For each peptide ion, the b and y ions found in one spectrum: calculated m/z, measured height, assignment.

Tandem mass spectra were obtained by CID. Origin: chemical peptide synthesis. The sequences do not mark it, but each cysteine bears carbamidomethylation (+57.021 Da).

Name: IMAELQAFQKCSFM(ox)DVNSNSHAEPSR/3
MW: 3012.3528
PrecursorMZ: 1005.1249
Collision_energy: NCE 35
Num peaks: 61
316.169 4 b(3)
348.675 4 y(6)++
359.204 36 y(3)
392.191 4 y(7)++
445.212 8 b(4)
449.212 2 y(8)++
488.246 10 y(4)
492.728 4 y(9)++
549.750 6 y(10)++
558.296 4 b(5)
559.283 22 y(5)
580.810 6 b(10)++
599.284 18 y(11)++
656.797 8 y(12)++
660.826 4 b(11)++
686.354 10 b(6)
696.342 12 y(6)
704.342 4 b(12)++
730.315 8 y(13)++
757.391 8 b(7)
777.876 6 b(13)++
783.374 28 y(7)
803.849 6 y(14)++
847.365 8 y(15)++
851.393 2 b(14)++
897.417 20 y(8)
904.460 16 b(8)
908.907 10 b(15)++
927.381 22 y(16)++
958.441 8 b(16)++
984.449 78 y(9)
991.428 12 y(17)++
1015.463 2 b(17)++
1032.518 8 b(9)
1055.458 8 y(18)++
1058.979 4 b(18)++
1098.492 36 y(10)
1116.000 2 b(19)++
1128.992 38 y(19)++
1159.516 8 b(20)++
1160.613 8 b(10)
1164.510 46 y(20)++
1197.561 14 y(11)
1228.540 36 y(21)++
1263.564 30 b(22)++
1285.082 10 y(22)++
1312.588 10 y(12)
1320.644 10 b(11)
1328.085 100 b(23)++
1349.603 10 y(23)++
1376.612 10 b(24)++
1385.121 14 y(24)++
1407.676 6 b(12)
1420.128 2 b(25)++
1450.642 6 y(25)++
1459.623 6 y(13)
1554.744 6 b(13)
1606.691 2 y(14)
1701.780 2 b(14)
1816.807 4 b(15)
1853.754 2 y(16)

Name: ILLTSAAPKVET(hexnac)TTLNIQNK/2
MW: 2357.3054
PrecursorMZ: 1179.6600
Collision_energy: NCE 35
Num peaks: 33
389.214 11 y(3)
441.307 5 b(4)
502.298 15 y(4)
528.339 2 b(5)
599.376 15 b(6)
616.341 22 y(5)
670.413 32 b(7)
729.425 9 y(6)
732.383 2 y(11)++
830.473 15 y(7)
844.957 5 y(13)++
880.475 4 y(14)++
895.561 9 b(9)
929.014 2 b(16)++
931.521 15 y(8)
959.510 11 y(16)++
985.556 2 b(17)++
994.630 37 b(10)
1010.034 5 y(17)++
1049.586 1 b(18)++
1066.576 5 y(18)++
1106.607 4 b(19)++
1123.672 43 b(11)
1235.648 12 y(9)
1364.690 17 y(10)
1463.759 17 y(11)
1591.854 4 y(12)
1688.906 100 y(13)
1742.979 2 b(15)
1759.944 22 y(14)
1830.981 5 y(15)
1857.021 4 b(16)
1970.106 7 b(17)

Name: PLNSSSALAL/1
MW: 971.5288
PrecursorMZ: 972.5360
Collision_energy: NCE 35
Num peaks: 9
325.187 11 b(3)
412.219 11 b(4)
499.251 10 b(5)
586.283 8 b(6)
648.356 2 y(7)
657.320 12 b(7)
762.399 2 y(8)
770.404 56 b(8)
841.441 100 b(9)